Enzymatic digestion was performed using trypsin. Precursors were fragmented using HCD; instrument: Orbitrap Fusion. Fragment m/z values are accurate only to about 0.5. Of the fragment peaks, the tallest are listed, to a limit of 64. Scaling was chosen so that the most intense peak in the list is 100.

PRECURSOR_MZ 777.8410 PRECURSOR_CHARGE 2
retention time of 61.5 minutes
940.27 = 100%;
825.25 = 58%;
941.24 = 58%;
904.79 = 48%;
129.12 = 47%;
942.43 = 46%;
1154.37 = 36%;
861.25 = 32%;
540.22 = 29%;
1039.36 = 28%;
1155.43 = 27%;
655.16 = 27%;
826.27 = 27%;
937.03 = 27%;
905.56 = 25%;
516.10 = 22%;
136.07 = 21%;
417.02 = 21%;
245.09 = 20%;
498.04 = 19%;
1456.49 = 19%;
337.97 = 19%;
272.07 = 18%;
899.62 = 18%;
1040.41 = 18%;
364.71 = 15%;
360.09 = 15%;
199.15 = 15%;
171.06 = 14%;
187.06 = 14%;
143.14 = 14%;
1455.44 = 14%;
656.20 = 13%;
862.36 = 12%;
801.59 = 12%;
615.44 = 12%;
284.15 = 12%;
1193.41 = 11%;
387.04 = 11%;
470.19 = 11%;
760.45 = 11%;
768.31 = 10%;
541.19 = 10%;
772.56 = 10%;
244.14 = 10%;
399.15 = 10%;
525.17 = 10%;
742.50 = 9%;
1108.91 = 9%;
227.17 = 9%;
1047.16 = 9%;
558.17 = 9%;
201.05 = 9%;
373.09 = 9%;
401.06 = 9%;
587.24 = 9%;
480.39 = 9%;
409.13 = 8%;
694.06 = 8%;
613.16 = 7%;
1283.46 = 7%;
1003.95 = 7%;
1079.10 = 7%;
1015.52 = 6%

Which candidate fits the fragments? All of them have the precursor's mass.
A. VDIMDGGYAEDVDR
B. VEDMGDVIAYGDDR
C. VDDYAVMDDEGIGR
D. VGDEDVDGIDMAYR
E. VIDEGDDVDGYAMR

Answer: D
Matched b and y ion counts: 1 for A, 2 for B, 2 for C, 16 for D and 3 for E.

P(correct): 99%
Fragment annotation: a(2) = 129.12; Y immonium = 136.07; a(3) = 244.14; b(3) = 272.07; y(2) = 337.97; a(4) = 373.09; b(4) = 401.06; y(3) = 409.13; b(5)-18 = 498.04; b(5) = 516.10; y(4) = 540.22; y(4) M+1 = 541.19; a(6) = 587.24; y(5) = 655.16; y(5) M+1 = 656.20; y(6) = 768.31; y(7) = 825.25; y(7) M+1 = 826.27; y(8) = 940.27; y(8) M+1 = 941.24; b(10) = 1015.52; y(9) = 1039.36; y(9) M+1 = 1040.41; y(10) = 1154.37; y(10) M+1 = 1155.43; y(11) = 1283.46; y(13) = 1455.44